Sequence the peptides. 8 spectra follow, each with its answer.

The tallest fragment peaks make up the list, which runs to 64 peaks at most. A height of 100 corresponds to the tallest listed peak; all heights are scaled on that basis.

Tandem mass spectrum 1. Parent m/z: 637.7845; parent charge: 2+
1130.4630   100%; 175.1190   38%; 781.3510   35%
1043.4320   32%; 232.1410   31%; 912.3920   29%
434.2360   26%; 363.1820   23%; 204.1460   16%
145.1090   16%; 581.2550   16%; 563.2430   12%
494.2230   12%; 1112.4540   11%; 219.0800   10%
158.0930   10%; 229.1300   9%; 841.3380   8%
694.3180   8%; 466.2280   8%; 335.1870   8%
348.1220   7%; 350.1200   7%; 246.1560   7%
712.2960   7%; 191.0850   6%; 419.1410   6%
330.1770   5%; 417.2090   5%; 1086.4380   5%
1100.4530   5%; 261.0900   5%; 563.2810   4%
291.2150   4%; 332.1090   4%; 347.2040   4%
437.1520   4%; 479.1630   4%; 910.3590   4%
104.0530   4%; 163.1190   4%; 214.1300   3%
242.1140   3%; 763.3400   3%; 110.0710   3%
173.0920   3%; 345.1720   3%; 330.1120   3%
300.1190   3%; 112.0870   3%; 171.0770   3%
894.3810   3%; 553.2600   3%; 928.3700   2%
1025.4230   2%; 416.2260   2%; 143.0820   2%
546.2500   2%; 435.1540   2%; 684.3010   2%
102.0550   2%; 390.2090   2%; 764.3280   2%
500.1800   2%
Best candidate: [iTRAQ4plex]-SMMSMESTAR
Match probability: 99%
Precursor error: -3.3 ppm
Bonds covered: 9 of 9
Assignments:
1130.4630   100% <unknown>; 175.1190   38% <y1>; 781.3510   35% <y7>
1043.4320   32% <y9>; 232.1410   31% <b1>; 912.3920   29% <y8>
434.2360   26% <y4>; 363.1820   23% <b2>; 204.1460   16% <a1>
145.1090   16% <intact tag>; 581.2550   16% <b4>; 563.2430   12% <b4-H2O>
494.2230   12% <b3>; 1112.4540   11% <unknown>; 219.0800   10% <int MS>
158.0930   10% <y1-NH3>; 229.1300   9% <y2-NH3>; 841.3380   8% <b6>
694.3180   8% <y6>; 466.2280   8% <a3>; 335.1870   8% <a2>
348.1220   7% <int SME>; 350.1200   7% <int MMS>; 246.1560   7% <y2>
712.2960   7% <b5>; 191.0850   6% <int MS-CO>; 419.1410   6% <unknown>
330.1770   5% <y3-NH3>; 417.2090   5% <y4-NH3>; 1086.4380   5% <unknown>
1100.4530   5% <b9>; 261.0900   5% <int ME>; 563.2810   4% <y5>
291.2150   4% <unknown>; 332.1090   4% <int MMS-H2O>; 347.2040   4% <y3>
437.1520   4% <unknown>; 479.1630   4% <int MSME>; 910.3590   4% <b7-H2O>
104.0530   4% <Imm-M>; 163.1190   4% <unknown>; 214.1300   3% <unknown>
242.1140   3% <unknown>; 763.3400   3% <y7-H2O>; 110.0710   3% <unknown>
173.0920   3% <int TA>; 345.1720   3% <b2-H2O>; 330.1120   3% <int SME-H2O>
300.1190   3% <unknown>; 112.0870   3% <Imm-R-NH3>; 171.0770   3% <unknown>
894.3810   3% <y8-H2O>; 553.2600   3% <a4>; 928.3700   2% <b7>
1025.4230   2% <y9-H2O>; 416.2260   2% <y4-H2O>; 143.0820   2% <unknown>
546.2500   2% <y5-NH3>; 435.1540   2% <int SMES>; 684.3010   2% <a5>
102.0550   2% <Imm-E>; 390.2090   2% <unknown>; 764.3280   2% <y7-NH3>
500.1800   2% <unknown>

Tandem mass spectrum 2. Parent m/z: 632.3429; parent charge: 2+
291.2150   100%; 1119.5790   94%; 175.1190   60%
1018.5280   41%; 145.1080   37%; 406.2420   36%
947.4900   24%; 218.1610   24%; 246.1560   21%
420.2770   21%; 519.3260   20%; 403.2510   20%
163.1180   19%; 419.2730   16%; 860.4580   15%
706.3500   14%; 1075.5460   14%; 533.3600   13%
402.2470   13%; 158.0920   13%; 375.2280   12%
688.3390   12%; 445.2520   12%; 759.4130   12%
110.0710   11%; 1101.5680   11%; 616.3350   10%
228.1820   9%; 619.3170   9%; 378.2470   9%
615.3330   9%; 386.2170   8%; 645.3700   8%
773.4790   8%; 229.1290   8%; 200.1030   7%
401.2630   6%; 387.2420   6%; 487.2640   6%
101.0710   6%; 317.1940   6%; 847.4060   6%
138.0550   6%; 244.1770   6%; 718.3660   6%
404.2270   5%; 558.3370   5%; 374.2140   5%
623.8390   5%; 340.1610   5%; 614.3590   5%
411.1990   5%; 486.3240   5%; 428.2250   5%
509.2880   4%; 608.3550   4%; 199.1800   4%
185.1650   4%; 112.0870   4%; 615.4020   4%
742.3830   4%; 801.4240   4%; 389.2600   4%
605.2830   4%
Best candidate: [iTRAQ4plex]-TASTNSIAQAR
Match probability: 99%
Precursor error: +0.9 ppm
Bonds covered: 10 of 10
Assignments:
291.2150   100% <unknown>; 1119.5790   94% <unknown>; 175.1190   60% <y1>
1018.5280   41% <b9>; 145.1080   37% <intact tag>; 406.2420   36% <unknown>
947.4900   24% <y9>; 218.1610   24% <a1>; 246.1560   21% <b1>
420.2770   21% <unknown>; 519.3260   20% <unknown>; 403.2510   20% <unknown>
163.1180   19% <unknown>; 419.2730   16% <unknown>; 860.4580   15% <y8>
706.3500   14% <b6>; 1075.5460   14% <unknown>; 533.3600   13% <unknown>
402.2470   13% <unknown>; 158.0920   13% <y1-NH3>; 375.2280   12% <unknown>
688.3390   12% <b6-H2O>; 445.2520   12% <y4>; 759.4130   12% <y7>
110.0710   11% <unknown>; 1101.5680   11% <unknown>; 616.3350   10% <unknown>
228.1820   9% <unknown>; 619.3170   9% <b5>; 378.2470   9% <unknown>
615.3330   9% <unknown>; 386.2170   8% <b3-H2O>; 645.3700   8% <y6>
773.4790   8% <unknown>; 229.1290   8% <y2-NH3>; 200.1030   7% <unknown>
401.2630   6% <unknown>; 387.2420   6% <unknown>; 487.2640   6% <b4-H2O>
101.0710   6% <Imm-Q>; 317.1940   6% <b2>; 847.4060   6% <unknown>
138.0550   6% <unknown>; 244.1770   6% <unknown>; 718.3660   6% <unknown>
404.2270   5% <b3>; 558.3370   5% <y5>; 374.2140   5% <y3>
623.8390   5% <unknown>; 340.1610   5% <unknown>; 614.3590   5% <unknown>
411.1990   5% <unknown>; 486.3240   5% <unknown>; 428.2250   5% <y4-NH3>
509.2880   4% <unknown>; 608.3550   4% <unknown>; 199.1800   4% <unknown>
185.1650   4% <unknown>; 112.0870   4% <Imm-R-NH3>; 615.4020   4% <unknown>
742.3830   4% <y7-NH3>; 801.4240   4% <b7-H2O>; 389.2600   4% <unknown>
605.2830   4% <unknown>

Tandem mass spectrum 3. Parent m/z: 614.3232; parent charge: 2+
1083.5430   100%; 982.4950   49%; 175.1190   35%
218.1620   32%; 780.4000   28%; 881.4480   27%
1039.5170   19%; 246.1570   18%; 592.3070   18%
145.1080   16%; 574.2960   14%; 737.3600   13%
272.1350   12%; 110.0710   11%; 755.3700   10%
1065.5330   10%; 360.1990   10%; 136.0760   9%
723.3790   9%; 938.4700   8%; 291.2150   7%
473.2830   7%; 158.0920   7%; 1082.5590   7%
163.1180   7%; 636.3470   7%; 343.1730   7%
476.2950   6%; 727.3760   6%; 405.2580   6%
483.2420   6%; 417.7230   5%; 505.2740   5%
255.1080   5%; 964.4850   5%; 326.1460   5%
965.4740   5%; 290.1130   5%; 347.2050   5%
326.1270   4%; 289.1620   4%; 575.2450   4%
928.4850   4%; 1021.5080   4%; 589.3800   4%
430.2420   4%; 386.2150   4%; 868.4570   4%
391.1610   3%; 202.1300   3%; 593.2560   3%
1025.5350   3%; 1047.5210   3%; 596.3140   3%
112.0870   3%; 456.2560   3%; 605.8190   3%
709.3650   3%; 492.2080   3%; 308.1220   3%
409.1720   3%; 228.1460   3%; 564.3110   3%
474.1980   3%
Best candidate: [iTRAQ4plex]-TTTGSYIANR
Match probability: 99%
Precursor error: -4.8 ppm
Bonds covered: 9 of 9
Assignments:
1083.5430   100% <unknown>; 982.4950   49% <y9>; 175.1190   35% <y1>
218.1620   32% <a1>; 780.4000   28% <y7>; 881.4480   27% <y8>
1039.5170   19% <unknown>; 246.1570   18% <b1>; 592.3070   18% <b5>
145.1080   16% <intact tag>; 574.2960   14% <b5-H2O>; 737.3600   13% <b6-H2O>
272.1350   12% <y2-NH3>; 110.0710   11% <unknown>; 755.3700   10% <b6>
1065.5330   10% <unknown>; 360.1990   10% <y3>; 136.0760   9% <Imm-Y>
723.3790   9% <y6>; 938.4700   8% <unknown>; 291.2150   7% <unknown>
473.2830   7% <y4>; 158.0920   7% <y1-NH3>; 1082.5590   7% <unknown>
163.1180   7% <unknown>; 636.3470   7% <y5>; 343.1730   7% <y3-NH3>
476.2950   6% <unknown>; 727.3760   6% <a6>; 405.2580   6% <unknown>
483.2420   6% <y9-NH3^2>; 417.7230   5% <unknown>; 505.2740   5% <b4>
255.1080   5% <unknown>; 964.4850   5% <y9-H2O>; 326.1460   5% <unknown>
965.4740   5% <y9-NH3>; 290.1130   5% <int GSY-H2O>; 347.2050   5% <b2>
326.1270   4% <unknown>; 289.1620   4% <y2>; 575.2450   4% <unknown>
928.4850   4% <unknown>; 1021.5080   4% <unknown>; 589.3800   4% <unknown>
430.2420   4% <b3-H2O>; 386.2150   4% <unknown>; 868.4570   4% <b7>
391.1610   3% <unknown>; 202.1300   3% <unknown>; 593.2560   3% <unknown>
1025.5350   3% <unknown>; 1047.5210   3% <unknown>; 596.3140   3% <unknown>
112.0870   3% <Imm-R-NH3>; 456.2560   3% <y4-NH3>; 605.8190   3% <parent-NH3^2>
709.3650   3% <unknown>; 492.2080   3% <unknown>; 308.1220   3% <int GSY>
409.1720   3% <int TGSY>; 228.1460   3% <unknown>; 564.3110   3% <a5>
474.1980   3% <unknown>

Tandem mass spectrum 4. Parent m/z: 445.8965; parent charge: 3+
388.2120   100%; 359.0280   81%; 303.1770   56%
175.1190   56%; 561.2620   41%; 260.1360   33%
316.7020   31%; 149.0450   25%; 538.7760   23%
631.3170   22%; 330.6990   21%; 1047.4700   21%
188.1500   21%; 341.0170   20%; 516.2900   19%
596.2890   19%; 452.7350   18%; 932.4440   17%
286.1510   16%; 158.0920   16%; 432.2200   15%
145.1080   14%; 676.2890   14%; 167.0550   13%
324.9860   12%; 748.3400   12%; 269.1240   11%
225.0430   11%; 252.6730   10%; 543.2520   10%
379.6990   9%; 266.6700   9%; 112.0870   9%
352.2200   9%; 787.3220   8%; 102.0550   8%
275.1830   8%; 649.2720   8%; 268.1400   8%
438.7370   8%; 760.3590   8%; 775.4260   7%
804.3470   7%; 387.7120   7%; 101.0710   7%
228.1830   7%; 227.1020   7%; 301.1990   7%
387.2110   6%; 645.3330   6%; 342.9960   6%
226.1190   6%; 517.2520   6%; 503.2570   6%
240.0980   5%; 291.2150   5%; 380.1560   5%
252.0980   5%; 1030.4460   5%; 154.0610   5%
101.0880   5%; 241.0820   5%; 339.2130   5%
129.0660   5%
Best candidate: [iTRAQ4plex]-DK[iTRAQ4plex]QDEEQR
Match probability: 99%
Precursor error: +0.5 ppm
Bonds covered: 7 of 7
Assignments:
388.2120   100% <b4^2>; 359.0280   81% <unknown>; 303.1770   56% <y2>
175.1190   56% <y1>; 561.2620   41% <y4>; 260.1360   33% <b1>
316.7020   31% <unknown>; 149.0450   25% <unknown>; 538.7760   23% <y7^2>
631.3170   22% <unknown>; 330.6990   21% <b3^2>; 1047.4700   21% <unknown>
188.1500   21% <unknown>; 341.0170   20% <unknown>; 516.2900   19% <int K[iTRAQ4plex]QD>
596.2890   19% <unknown>; 452.7350   18% <b5^2>; 932.4440   17% <unknown>
286.1510   16% <y2-NH3>; 158.0920   16% <y1-NH3>; 432.2200   15% <y3>
145.1080   14% <intact tag>; 676.2890   14% <y5>; 167.0550   13% <unknown>
324.9860   12% <unknown>; 748.3400   12% <unknown>; 269.1240   11% <unknown>
225.0430   11% <unknown>; 252.6730   10% <unknown>; 543.2520   10% <y4-H2O>
379.6990   9% <b4-NH3^2>; 266.6700   9% <b2^2>; 112.0870   9% <Imm-R-NH3>
352.2200   9% <unknown>; 787.3220   8% <y6-NH3>; 102.0550   8% <Imm-E>
275.1830   8% <unknown>; 649.2720   8% <unknown>; 268.1400   8% <unknown>
438.7370   8% <unknown>; 760.3590   8% <unknown>; 775.4260   7% <unknown>
804.3470   7% <y6>; 387.7120   7% <unknown>; 101.0710   7% <Imm-Q>
228.1830   7% <unknown>; 227.1020   7% <unknown>; 301.1990   7% <unknown>
387.2110   6% <unknown>; 645.3330   6% <int K[iTRAQ4plex]QDE>; 342.9960   6% <unknown>
226.1190   6% <unknown>; 517.2520   6% <b6^2>; 503.2570   6% <unknown>
240.0980   5% <unknown>; 291.2150   5% <unknown>; 380.1560   5% <unknown>
252.0980   5% <unknown>; 1030.4460   5% <unknown>; 154.0610   5% <unknown>
101.0880   5% <unknown>; 241.0820   5% <unknown>; 339.2130   5% <unknown>
129.0660   5% <unknown>

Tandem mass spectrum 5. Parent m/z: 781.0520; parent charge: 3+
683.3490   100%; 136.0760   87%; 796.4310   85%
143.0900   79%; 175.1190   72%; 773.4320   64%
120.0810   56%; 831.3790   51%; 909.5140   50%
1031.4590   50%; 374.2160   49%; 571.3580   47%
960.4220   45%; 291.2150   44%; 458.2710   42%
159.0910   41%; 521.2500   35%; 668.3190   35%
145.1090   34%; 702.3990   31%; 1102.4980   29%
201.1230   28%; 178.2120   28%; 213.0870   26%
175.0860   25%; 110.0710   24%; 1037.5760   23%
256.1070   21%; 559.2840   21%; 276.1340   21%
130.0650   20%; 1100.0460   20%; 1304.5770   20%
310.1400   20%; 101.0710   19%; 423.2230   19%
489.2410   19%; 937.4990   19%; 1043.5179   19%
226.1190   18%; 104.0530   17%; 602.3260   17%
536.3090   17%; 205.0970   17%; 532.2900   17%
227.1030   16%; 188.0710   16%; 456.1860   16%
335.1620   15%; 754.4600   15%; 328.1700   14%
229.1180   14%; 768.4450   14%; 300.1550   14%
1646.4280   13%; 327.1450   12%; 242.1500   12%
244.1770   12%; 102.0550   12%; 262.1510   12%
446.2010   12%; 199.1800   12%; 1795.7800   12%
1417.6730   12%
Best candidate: [iTRAQ4plex]-TQPPDLIQW[Oxidation]AAEYFGAMSR
Match probability: 99%
Precursor error: +0.5 ppm
Bonds covered: 13 of 18
Assignments:
683.3490   100% <b5>; 136.0760   87% <Imm-Y>; 796.4310   85% <b6>
143.0900   79% <unknown>; 175.1190   72% <y1>; 773.4320   64% <unknown>
120.0810   56% <Imm-F>; 831.3790   51% <y7>; 909.5140   50% <b7>
1031.4590   50% <y9>; 374.2160   49% <b2>; 571.3580   47% <unknown>
960.4220   45% <y8>; 291.2150   44% <unknown>; 458.2710   42% <unknown>
159.0910   41% <Imm-W>; 521.2500   35% <y5>; 668.3190   35% <y6>
145.1090   34% <intact tag>; 702.3990   31% <unknown>; 1102.4980   29% <y10>
201.1230   28% <int DL-CO>; 178.2120   28% <unknown>; 213.0870   26% <int PD>
175.0860   25% <unknown>; 110.0710   24% <unknown>; 1037.5760   23% <b8>
256.1070   21% <unknown>; 559.2840   21% <unknown>; 276.1340   21% <int FGA>
130.0650   20% <unknown>; 1100.0460   20% <unknown>; 1304.5770   20% <y11>
310.1400   20% <int PPD>; 101.0710   19% <Imm-Q>; 423.2230   19% <int PPDL>
489.2410   19% <unknown>; 937.4990   19% <unknown>; 1043.5179   19% <unknown>
226.1190   18% <int QP>; 104.0530   17% <Imm-M>; 602.3260   17% <unknown>
536.3090   17% <int PPDLI>; 205.0970   17% <int FG>; 532.2900   17% <unknown>
227.1030   16% <unknown>; 188.0710   16% <unknown>; 456.1860   16% <unknown>
335.1620   15% <unknown>; 754.4600   15% <unknown>; 328.1700   14% <unknown>
229.1180   14% <int DL>; 768.4450   14% <unknown>; 300.1550   14% <unknown>
1646.4280   13% <unknown>; 327.1450   12% <unknown>; 242.1500   12% <int IQ>
244.1770   12% <unknown>; 102.0550   12% <Imm-E>; 262.1510   12% <y2>
446.2010   12% <unknown>; 199.1800   12% <unknown>; 1795.7800   12% <unknown>
1417.6730   12% <unknown>

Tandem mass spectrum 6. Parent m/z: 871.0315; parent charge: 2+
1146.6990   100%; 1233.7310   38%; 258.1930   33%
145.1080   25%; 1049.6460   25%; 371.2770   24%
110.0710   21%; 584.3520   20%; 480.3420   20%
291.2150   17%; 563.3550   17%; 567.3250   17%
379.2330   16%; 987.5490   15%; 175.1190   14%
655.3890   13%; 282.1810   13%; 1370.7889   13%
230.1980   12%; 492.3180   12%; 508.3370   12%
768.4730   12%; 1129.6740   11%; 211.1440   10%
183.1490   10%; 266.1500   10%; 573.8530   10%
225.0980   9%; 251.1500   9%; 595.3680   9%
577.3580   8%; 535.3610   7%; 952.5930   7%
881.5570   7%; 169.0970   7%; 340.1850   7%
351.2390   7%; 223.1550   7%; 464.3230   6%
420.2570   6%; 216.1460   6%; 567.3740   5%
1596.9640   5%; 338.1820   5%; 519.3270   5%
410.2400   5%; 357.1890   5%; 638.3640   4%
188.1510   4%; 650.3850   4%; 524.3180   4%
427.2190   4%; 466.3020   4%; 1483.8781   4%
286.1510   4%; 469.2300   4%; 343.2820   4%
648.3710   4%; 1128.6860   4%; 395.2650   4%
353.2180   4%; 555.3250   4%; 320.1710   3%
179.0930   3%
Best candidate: [iTRAQ4plex]-LLHSPPALLAPLAQR
Match probability: 99%
Precursor error: -2.7 ppm
Bonds covered: 11 of 14
Assignments:
1146.6990   100% <y11>; 1233.7310   38% <y12>; 258.1930   33% <b1>
145.1080   25% <intact tag>; 1049.6460   25% <y10>; 371.2770   24% <b2>
110.0710   21% <Imm-H>; 584.3520   20% <y5>; 480.3420   20% <a3>
291.2150   17% <unknown>; 563.3550   17% <int PPALLA>; 567.3250   17% <y5-NH3>
379.2330   16% <int PPAL>; 987.5490   15% <unknown>; 175.1190   14% <y1>
655.3890   13% <y6>; 282.1810   13% <int PAL>; 1370.7889   13% <y13>
230.1980   12% <a1>; 492.3180   12% <int PPALL>; 508.3370   12% <b3>
768.4730   12% <y7>; 1129.6740   11% <y11-NH3>; 211.1440   10% <int PL>
183.1490   10% <int PL-CO>; 266.1500   10% <int PPA>; 573.8530   10% <y11^2>
225.0980   9% <int HS>; 251.1500   9% <int LH>; 595.3680   9% <b4>
577.3580   8% <b4-H2O>; 535.3610   7% <unknown>; 952.5930   7% <y9>
881.5570   7% <y8>; 169.0970   7% <int PA>; 340.1850   7% <unknown>
351.2390   7% <unknown>; 223.1550   7% <int LH-CO>; 464.3230   6% <unknown>
420.2570   6% <unknown>; 216.1460   6% <unknown>; 567.3740   5% <a4>
1596.9640   5% <unknown>; 338.1820   5% <int LHS>; 519.3270   5% <unknown>
410.2400   5% <int PLAQ>; 357.1890   5% <y3-NH3>; 638.3640   4% <y6-NH3>
188.1510   4% <unknown>; 650.3850   4% <unknown>; 524.3180   4% <unknown>
427.2190   4% <unknown>; 466.3020   4% <int PALLA>; 1483.8781   4% <y14>
286.1510   4% <y2-NH3>; 469.2300   4% <unknown>; 343.2820   4% <a2>
648.3710   4% <unknown>; 1128.6860   4% <unknown>; 395.2650   4% <int PALL>
353.2180   4% <int APLA>; 555.3250   4% <unknown>; 320.1710   3% <int LHS-H2O>
179.0930   3% <unknown>

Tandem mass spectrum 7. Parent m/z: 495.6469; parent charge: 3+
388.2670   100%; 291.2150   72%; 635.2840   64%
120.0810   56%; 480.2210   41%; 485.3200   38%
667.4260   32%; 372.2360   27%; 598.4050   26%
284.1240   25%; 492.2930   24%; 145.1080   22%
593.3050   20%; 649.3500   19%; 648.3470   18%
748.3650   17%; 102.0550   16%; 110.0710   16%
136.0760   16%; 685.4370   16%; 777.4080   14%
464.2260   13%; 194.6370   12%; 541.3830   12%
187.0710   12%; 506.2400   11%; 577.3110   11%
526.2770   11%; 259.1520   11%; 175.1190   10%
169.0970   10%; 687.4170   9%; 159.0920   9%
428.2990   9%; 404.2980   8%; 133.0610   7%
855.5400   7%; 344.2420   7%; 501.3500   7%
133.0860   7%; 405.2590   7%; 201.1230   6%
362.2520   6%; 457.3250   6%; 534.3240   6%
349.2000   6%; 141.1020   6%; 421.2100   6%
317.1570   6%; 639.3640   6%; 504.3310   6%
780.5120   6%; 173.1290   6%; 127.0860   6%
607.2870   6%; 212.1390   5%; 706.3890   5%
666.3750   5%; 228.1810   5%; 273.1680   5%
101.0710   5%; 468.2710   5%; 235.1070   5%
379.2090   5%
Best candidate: [iTRAQ4plex]-NILLSIGELPK[iTRAQ4plex]
Match probability: 99%
Precursor error: -1.9 ppm
Bonds covered: 10 of 10
Assignments:
388.2670   100% <y2>; 291.2150   72% <y1>; 635.2840   64% <unknown>
120.0810   56% <unknown>; 480.2210   41% <unknown>; 485.3200   38% <b3>
667.4260   32% <b5-H2O>; 372.2360   27% <b2>; 598.4050   26% <b4>
284.1240   25% <unknown>; 492.2930   24% <y8-NH3^2>; 145.1080   22% <intact tag>
593.3050   20% <unknown>; 649.3500   19% <unknown>; 648.3470   18% <unknown>
748.3650   17% <unknown>; 102.0550   16% <Imm-E>; 110.0710   16% <unknown>
136.0760   16% <unknown>; 685.4370   16% <b5>; 777.4080   14% <unknown>
464.2260   13% <unknown>; 194.6370   12% <y2^2>; 541.3830   12% <unknown>
187.0710   12% <int GE>; 506.2400   11% <unknown>; 577.3110   11% <unknown>
526.2770   11% <unknown>; 259.1520   11% <b1>; 175.1190   10% <unknown>
169.0970   10% <unknown>; 687.4170   9% <y5>; 159.0920   9% <unknown>
428.2990   9% <unknown>; 404.2980   8% <unknown>; 133.0610   7% <unknown>
855.5400   7% <b7>; 344.2420   7% <a2>; 501.3500   7% <y3>
133.0860   7% <unknown>; 405.2590   7% <unknown>; 201.1230   6% <int LS>
362.2520   6% <unknown>; 457.3250   6% <a3>; 534.3240   6% <unknown>
349.2000   6% <unknown>; 141.1020   6% <unknown>; 421.2100   6% <unknown>
317.1570   6% <unknown>; 639.3640   6% <unknown>; 504.3310   6% <unknown>
780.5120   6% <b6-H2O>; 173.1290   6% <int LS-CO>; 127.0860   6% <unknown>
607.2870   6% <unknown>; 212.1390   5% <unknown>; 706.3890   5% <unknown>
666.3750   5% <unknown>; 228.1810   5% <unknown>; 273.1680   5% <unknown>
101.0710   5% <unknown>; 468.2710   5% <unknown>; 235.1070   5% <unknown>
379.2090   5% <unknown>

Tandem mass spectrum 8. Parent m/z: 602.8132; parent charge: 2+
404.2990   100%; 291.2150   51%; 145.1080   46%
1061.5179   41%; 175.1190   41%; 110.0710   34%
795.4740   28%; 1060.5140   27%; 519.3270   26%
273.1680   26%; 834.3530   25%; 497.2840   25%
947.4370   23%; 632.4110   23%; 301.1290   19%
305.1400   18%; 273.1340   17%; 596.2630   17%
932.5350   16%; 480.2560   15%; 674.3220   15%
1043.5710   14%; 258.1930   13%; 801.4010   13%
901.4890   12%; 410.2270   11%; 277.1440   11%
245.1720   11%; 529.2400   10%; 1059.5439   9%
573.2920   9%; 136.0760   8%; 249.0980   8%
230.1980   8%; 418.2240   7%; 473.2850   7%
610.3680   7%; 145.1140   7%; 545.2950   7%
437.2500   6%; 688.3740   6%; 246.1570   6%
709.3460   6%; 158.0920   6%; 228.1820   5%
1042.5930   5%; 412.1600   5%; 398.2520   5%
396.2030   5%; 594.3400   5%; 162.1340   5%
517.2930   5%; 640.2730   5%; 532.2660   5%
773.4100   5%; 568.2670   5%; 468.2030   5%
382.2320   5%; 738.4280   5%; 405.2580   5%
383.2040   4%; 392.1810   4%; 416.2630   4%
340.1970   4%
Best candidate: [iTRAQ4plex]-LLC[Carbamidomethyl]GGGAAADR
Match probability: 90%
Precursor error: -2.8 ppm
Bonds covered: 5 of 10
Assignments:
404.2990   100% <unknown>; 291.2150   51% <unknown>; 145.1080   46% <intact tag>
1061.5179   41% <unknown>; 175.1190   41% <y1>; 110.0710   34% <unknown>
795.4740   28% <unknown>; 1060.5140   27% <unknown>; 519.3270   26% <unknown>
273.1680   26% <unknown>; 834.3530   25% <y9>; 497.2840   25% <unknown>
947.4370   23% <y10>; 632.4110   23% <unknown>; 301.1290   19% <unknown>
305.1400   18% <unknown>; 273.1340   17% <unknown>; 596.2630   17% <unknown>
932.5350   16% <unknown>; 480.2560   15% <unknown>; 674.3220   15% <y8>
1043.5710   14% <unknown>; 258.1930   13% <b1>; 801.4010   13% <unknown>
901.4890   12% <unknown>; 410.2270   11% <unknown>; 277.1440   11% <unknown>
245.1720   11% <unknown>; 529.2400   10% <unknown>; 1059.5439   9% <unknown>
573.2920   9% <unknown>; 136.0760   8% <unknown>; 249.0980   8% <unknown>
230.1980   8% <a1>; 418.2240   7% <unknown>; 473.2850   7% <unknown>
610.3680   7% <unknown>; 145.1140   7% <unknown>; 545.2950   7% <unknown>
437.2500   6% <unknown>; 688.3740   6% <unknown>; 246.1570   6% <unknown>
709.3460   6% <unknown>; 158.0920   6% <y1-NH3>; 228.1820   5% <unknown>
1042.5930   5% <unknown>; 412.1600   5% <unknown>; 398.2520   5% <unknown>
396.2030   5% <unknown>; 594.3400   5% <unknown>; 162.1340   5% <unknown>
517.2930   5% <unknown>; 640.2730   5% <unknown>; 532.2660   5% <unknown>
773.4100   5% <b7>; 568.2670   5% <unknown>; 468.2030   5% <unknown>
382.2320   5% <unknown>; 738.4280   5% <unknown>; 405.2580   5% <unknown>
383.2040   4% <unknown>; 392.1810   4% <unknown>; 416.2630   4% <unknown>
340.1970   4% <unknown>

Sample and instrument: The sample analysed here came from Mus musculus. Pooled sperm proteins reduced with DTT, alkylated with iodoacetamide, trypsin digested overnight, iTRAQ labelled; analysed on a Q Exactive. Sample conditions: material: sperm; itraq mix: Cmtm4 knockout and wild type. The protease here was trypsin. Data were collected on Q Exactive.